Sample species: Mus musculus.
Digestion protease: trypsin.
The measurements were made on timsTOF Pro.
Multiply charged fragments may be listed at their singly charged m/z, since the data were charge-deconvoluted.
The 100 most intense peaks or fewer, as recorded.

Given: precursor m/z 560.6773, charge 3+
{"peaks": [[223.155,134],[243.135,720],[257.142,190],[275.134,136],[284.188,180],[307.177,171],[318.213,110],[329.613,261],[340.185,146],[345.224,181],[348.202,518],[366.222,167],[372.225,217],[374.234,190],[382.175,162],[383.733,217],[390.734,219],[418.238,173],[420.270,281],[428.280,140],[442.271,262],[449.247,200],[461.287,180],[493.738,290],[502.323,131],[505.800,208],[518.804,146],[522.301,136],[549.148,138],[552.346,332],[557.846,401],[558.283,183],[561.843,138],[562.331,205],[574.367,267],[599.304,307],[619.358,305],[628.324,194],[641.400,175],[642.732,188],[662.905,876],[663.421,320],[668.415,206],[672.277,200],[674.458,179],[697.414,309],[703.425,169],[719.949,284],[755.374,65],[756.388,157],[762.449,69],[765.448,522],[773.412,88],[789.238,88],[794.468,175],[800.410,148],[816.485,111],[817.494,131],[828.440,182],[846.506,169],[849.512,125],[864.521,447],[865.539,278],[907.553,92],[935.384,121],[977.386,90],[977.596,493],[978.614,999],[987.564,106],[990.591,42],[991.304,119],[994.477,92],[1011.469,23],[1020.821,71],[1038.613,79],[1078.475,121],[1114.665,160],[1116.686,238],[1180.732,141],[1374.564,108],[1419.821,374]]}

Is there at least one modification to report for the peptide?
None.

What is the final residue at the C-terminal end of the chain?
K = lysine.

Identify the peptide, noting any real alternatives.
1. IEIPIHIVPHITIGK (0.99)

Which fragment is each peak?
y12 2+ 662.905, b2 243.135, y7 765.448, int(PIH) 348.202, y9 977.596, y8 864.521, y10 2+ 557.846, y12 3+ 442.271, y6 668.415, int(PHITI) 562.331, int(PHIT) 449.247, y7-H2O 2+ 374.234, int(IPIH) 461.287, b6 703.425, y8-H2O 846.506, y10 1114.665, int(EIP) 340.185, b7 816.485